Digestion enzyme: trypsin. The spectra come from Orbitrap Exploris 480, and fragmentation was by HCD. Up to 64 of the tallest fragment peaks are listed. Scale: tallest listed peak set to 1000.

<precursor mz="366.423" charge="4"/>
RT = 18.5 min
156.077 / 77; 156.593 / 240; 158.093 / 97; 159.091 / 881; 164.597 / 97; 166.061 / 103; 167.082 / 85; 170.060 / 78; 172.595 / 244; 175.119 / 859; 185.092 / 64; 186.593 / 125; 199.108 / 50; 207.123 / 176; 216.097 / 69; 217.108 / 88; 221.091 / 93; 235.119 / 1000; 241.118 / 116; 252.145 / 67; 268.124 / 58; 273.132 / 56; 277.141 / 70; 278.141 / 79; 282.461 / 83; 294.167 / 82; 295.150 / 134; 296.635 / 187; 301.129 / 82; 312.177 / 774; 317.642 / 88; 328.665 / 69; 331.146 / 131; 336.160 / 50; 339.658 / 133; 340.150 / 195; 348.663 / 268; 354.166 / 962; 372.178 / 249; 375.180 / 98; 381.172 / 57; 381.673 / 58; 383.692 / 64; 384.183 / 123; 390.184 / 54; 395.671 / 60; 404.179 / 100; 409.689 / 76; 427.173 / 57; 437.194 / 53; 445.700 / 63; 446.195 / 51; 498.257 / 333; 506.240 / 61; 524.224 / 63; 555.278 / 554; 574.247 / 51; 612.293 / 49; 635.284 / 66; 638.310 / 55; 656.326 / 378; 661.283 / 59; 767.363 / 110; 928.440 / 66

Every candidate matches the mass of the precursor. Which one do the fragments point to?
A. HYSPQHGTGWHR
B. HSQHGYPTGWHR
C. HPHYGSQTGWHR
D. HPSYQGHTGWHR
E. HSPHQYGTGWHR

Answer: C, HPHYGSQTGWHR. Matches (b and y ions) = 10 for A, 9 for B, 16 for C, 10 for D and 9 for E.

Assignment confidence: firm, 99%
Fragment matches: 156.593: y2++; 158.093: y1-NH3; 159.091: Imm-W; 175.119: y1; 186.593: b3++; 207.123: a2; 216.097: SQ internal; 217.108: b2-H2O; 221.091: YG internal; 235.119: b2; 241.118: y3-NH3++; 268.124: b4++; 273.132: HY-CO internal; 278.141: y4++; 294.167: y2-H2O; 295.150: y2-NH3; 296.635: b5++; 301.129: HY internal; 312.177: y2; 328.665: y5++; 331.146: b6-H2O++; 340.150: b6++; 354.166: b3-H2O; 372.178: b3; 383.692: y6-H2O++; 384.183: y6-NH3++; 395.671: b7-NH3++; 404.179: b7++; 445.700: b8-H2O++; 446.195: b8-NH3++; 498.257: y3; 555.278: y4; 574.247: b5-H2O; 638.310: y5-H2O; 656.326: y5; 661.283: b6-H2O; 767.363: y6-NH3; 928.440: y8